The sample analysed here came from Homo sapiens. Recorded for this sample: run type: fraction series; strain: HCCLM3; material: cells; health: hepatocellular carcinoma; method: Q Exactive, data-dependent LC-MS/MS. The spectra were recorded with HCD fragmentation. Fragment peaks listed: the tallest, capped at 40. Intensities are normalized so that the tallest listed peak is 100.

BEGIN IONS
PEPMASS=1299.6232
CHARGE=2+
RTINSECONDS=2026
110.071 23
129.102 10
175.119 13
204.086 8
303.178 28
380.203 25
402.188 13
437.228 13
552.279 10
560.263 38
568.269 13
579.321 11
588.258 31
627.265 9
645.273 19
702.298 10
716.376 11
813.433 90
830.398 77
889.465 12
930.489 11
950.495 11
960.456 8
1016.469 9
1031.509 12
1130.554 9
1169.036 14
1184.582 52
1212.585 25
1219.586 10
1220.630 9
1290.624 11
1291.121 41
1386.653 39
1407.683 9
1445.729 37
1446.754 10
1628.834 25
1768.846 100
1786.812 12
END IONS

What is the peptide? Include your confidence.
  VYMGHGGKPWVSDFSHPHYLAGR (prob. 99%)

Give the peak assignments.
- y15, 1768.846
- y7, 813.433
- b8, 830.398
- y10, 1184.582
- precursor-17^2, 1291.121
- y12, 1386.653
- a5, 560.263
- b5, 588.258
- y3, 303.178
- int(HGGK), 380.203
- b11, 1212.585
- imm H, 110.071
- b6, 645.273
- y1, 175.119
- precursor-18^2, 1290.624
- y8, 950.495
- y5, 579.321
- y6, 716.376
- b7, 702.298
- b6-18, 627.265

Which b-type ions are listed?
b5, b6, b7, b8 and b11.

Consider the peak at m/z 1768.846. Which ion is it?
The ion at m/z 1768.846 is y15, corresponding to the last 15 residues (PWVSDFSHPHYLAGR), charge 1+.

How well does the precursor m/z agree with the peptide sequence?
Expected m/z 1299.6266; deviation -2.6 ppm.